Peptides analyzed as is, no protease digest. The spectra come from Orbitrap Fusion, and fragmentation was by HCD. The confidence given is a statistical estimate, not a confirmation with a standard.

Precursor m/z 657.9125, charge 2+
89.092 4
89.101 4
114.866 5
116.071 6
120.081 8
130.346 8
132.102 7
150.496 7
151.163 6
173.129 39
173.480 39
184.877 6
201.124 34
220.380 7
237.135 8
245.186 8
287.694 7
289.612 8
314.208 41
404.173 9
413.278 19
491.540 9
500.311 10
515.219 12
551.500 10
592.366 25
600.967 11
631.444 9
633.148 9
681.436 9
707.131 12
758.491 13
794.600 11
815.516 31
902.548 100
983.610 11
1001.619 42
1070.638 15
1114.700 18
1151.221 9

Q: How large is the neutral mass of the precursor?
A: Take the m/z, subtract 1.00728, multiply what remains by 2, and you get 1313.810 Da.

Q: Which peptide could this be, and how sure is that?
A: SLLVSGPRLFLL (0.99)

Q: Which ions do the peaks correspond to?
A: 120.081 = imm(F) | 132.102 = y1 | 173.129 = a2 | 201.124 = b2 | 245.186 = y2 | 314.208 = b3 | 413.278 = b4 | 500.311 = b5 | 592.366 = b11^2 | 758.491 = y6 | 815.516 = y7 | 902.548 = y8 | 983.610 = y9-18 | 1001.619 = y9 | 1070.638 = b10 | 1114.700 = y10

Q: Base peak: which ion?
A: You are looking at y8 at m/z 902.548, which corresponds to the last 8 residues (SGPRLFLL), charge 1+.